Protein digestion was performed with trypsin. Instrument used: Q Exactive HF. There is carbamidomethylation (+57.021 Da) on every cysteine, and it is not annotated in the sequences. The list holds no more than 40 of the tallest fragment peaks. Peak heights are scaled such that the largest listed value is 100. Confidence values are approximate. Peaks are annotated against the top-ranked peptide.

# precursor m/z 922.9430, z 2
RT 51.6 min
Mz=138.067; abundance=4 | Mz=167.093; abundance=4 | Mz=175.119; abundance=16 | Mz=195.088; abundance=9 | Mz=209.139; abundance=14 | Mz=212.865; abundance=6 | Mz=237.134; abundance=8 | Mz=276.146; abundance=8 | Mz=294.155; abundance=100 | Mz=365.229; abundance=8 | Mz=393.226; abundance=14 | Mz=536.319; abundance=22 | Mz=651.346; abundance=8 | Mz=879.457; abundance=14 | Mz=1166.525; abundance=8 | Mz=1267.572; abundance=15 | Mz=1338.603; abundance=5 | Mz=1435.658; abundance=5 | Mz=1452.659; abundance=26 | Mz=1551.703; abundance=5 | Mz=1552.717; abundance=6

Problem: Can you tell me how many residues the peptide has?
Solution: Residue count: 17.

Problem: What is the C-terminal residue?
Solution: Arginine (R).

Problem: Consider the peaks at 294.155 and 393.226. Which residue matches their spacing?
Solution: The gap comes to 99.071. The residue that fits is valine (V), residue mass 99.068.

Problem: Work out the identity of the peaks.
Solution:
167.093: internal GH-CO
175.119: y1+
195.088: internal GH
209.139: internal HV-CO
237.134: internal HV
276.146: b3-H2O+
294.155: b3+
365.229: a4+
393.226: b4+
536.319: y4+
651.346: y5+
879.457: y7+
1166.525: y10+
1267.572: y11+
1338.603: y12+
1452.659: y13+

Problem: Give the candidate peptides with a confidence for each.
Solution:
1) VGHVNATGDDLDDVVYR (confident, 99%)